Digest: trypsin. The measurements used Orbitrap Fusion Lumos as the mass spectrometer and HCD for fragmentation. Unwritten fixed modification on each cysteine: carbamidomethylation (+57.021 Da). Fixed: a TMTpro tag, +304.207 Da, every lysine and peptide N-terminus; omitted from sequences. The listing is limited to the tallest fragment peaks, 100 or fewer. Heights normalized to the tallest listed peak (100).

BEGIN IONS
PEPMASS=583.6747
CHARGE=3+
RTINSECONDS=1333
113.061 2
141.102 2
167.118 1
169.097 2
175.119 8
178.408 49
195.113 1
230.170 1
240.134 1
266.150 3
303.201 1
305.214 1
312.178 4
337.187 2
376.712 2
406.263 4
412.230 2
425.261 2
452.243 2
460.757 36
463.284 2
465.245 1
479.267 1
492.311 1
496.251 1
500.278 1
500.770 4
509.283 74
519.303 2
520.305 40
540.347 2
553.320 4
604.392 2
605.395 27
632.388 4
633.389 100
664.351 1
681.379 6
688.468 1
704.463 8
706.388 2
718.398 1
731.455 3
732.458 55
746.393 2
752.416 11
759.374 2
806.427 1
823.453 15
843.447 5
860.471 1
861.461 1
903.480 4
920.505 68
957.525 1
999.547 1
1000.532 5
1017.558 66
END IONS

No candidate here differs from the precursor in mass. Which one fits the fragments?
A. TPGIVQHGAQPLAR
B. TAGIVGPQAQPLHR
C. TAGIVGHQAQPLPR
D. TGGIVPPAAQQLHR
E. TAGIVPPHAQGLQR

The answer is D. Matching b and y ions: 3 for A, 4 for B, 2 for C, 18 for D and 2 for E.

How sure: secure
Matched peaks: 141.102 int. PA-CO, 167.118 int. PP-CO, 169.097 int. PA, 175.119 y1, 195.113 int. PP, 240.134 int. PAA, 266.150 int. PPA, 305.214 whole tag, 312.178 y2, 337.187 int. PPAA, 376.712 y6^2, 406.263 b1, 412.230 y7^2, 425.261 y3, 452.243 y8-NH3^2, 460.757 y8^2, 463.284 b2, 465.245 int. PPAAQ, 492.311 a3, 496.251 int. PAAQQ, 500.770 y9-NH3^2, 509.283 y9^2, 520.305 b3, 553.320 y4, 605.395 a4, 633.389 b4, 664.351 y5-NH3, 681.379 y5, 704.463 a5, 732.458 b5, 752.416 y6, 806.427 y7-NH3, 823.453 y7, 903.480 y8-NH3, 920.505 y8, 1000.532 y9-NH3, 1017.558 y9